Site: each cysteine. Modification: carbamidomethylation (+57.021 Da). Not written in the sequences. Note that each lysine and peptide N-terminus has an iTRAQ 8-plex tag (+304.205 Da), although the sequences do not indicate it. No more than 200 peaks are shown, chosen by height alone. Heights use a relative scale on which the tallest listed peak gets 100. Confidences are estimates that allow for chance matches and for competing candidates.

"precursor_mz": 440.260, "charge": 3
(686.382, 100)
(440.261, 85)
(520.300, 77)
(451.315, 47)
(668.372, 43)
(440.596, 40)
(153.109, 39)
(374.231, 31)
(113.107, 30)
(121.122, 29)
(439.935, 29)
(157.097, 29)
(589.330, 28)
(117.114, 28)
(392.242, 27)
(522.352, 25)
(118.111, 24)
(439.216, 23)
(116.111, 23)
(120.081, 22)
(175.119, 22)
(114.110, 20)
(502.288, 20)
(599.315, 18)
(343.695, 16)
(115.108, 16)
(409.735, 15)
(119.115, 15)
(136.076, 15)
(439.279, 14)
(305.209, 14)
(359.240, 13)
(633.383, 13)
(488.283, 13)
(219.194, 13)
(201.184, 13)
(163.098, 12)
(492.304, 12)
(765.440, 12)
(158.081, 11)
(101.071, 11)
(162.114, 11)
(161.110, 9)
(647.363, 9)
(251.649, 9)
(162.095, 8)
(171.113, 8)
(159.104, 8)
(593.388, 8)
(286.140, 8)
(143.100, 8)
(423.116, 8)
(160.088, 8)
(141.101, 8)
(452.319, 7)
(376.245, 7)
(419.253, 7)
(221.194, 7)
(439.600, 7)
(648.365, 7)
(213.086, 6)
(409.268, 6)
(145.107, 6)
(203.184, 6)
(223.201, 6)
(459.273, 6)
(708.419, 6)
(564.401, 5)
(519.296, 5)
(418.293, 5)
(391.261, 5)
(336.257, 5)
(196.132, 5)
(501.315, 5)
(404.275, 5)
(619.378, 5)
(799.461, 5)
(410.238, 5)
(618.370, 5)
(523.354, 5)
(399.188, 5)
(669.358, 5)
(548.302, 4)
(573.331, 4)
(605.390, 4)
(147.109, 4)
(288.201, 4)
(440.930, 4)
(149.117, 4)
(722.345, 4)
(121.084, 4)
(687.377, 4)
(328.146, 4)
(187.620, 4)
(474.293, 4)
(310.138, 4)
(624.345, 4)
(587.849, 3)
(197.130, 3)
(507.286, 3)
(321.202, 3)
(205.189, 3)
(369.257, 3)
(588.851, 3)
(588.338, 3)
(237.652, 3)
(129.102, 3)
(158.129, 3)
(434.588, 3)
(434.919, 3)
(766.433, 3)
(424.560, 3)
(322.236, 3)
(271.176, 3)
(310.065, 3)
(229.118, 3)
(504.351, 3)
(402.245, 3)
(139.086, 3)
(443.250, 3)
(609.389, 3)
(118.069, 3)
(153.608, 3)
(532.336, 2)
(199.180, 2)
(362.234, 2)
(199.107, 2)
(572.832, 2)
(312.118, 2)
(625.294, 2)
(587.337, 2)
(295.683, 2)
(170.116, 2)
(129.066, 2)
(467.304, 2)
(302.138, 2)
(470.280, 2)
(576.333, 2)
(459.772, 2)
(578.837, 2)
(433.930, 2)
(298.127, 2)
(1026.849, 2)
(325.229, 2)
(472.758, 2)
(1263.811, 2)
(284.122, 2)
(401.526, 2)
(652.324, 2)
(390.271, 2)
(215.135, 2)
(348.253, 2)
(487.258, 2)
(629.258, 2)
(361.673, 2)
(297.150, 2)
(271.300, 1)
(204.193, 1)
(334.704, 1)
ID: SQLPTEALR
How sure: very strong
Next best: none close
Chemical formula: C50[13C]7H99N16[15N]O18; Calculated monoisotopic mass: 1317.7559 Da; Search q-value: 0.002; Taxon: Phaeodactylum tricornutum; Observed mass: 1317.758 Da; Order taken from the database: none
Peak labels: imm(Q) (101.071); reporter ion (113.107); reporter ion (114.110); reporter ion (115.108); reporter ion (116.111); reporter ion (117.114); reporter ion (118.111); reporter ion (119.115); reporter ion (121.122); y1+ (175.119); y2-NH3+ (271.176); y2+ (288.201); y6++ (343.695); y3+ (359.240); b1+ (392.242); int PTEA (399.188); precursor-NH3+++ (434.588); precursor-NH3+++ isotope (434.919); precursor+++ (440.261); precursor+++ isotope (440.596); precursor+++ 2nd isotope (440.930); y4+ (488.283); a2+ (492.304); b2-H2O+ (502.288); b2+ (520.300); y5+ (589.330); a3+ (605.390); b3+ (633.383); y6-H2O+ (668.372); y6-NH3+ (669.358); y6+ (686.382); y7+ (799.461)

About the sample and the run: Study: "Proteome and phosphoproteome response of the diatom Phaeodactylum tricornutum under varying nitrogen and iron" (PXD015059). Species of origin: Phaeodactylum tricornutum. Sample details: material: cells. Protease: trypsin. Instrument | LTQ Orbitrap Velos.